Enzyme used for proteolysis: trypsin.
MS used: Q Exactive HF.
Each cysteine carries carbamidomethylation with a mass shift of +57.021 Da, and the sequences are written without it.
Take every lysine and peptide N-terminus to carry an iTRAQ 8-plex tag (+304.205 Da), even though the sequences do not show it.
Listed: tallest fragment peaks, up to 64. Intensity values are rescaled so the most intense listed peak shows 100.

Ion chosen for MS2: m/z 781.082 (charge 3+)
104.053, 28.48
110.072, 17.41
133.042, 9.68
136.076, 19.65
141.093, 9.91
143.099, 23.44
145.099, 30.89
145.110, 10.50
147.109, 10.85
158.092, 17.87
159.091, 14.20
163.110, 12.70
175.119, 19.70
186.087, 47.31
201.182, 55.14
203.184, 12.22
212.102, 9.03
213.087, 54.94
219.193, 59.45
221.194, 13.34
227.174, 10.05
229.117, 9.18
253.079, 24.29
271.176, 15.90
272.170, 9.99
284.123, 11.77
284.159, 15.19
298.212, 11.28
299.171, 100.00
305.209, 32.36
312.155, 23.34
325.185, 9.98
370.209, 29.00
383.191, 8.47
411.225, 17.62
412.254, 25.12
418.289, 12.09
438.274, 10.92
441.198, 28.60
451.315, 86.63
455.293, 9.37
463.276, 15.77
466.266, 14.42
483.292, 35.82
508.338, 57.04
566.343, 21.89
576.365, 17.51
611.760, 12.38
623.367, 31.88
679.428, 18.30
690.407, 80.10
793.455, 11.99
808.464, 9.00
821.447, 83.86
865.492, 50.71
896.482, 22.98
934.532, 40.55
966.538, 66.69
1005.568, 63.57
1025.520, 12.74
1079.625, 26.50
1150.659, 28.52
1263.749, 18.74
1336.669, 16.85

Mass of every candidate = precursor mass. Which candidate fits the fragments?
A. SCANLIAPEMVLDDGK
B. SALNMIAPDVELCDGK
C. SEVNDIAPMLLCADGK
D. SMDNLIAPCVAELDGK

B. Compare the matched b and y ions: 3 for A, 12 for B, 3 for C and 4 for D.

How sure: 99%
Matched peaks:
104.05	M immonium
133.04	C(cam) immonium
284.12	int(APD)
299.17	int(ALN)
312.16	int(PDV)
383.19	int(APDV)
441.20	int(PDVE)
451.32	y1
463.28	b2
508.34	y2
576.37	b3
623.37	y3
690.41	b4
793.46	a5
821.45	b5
896.48	y5
934.53	b6
1005.57	b7
1025.52	y6
1336.67	y9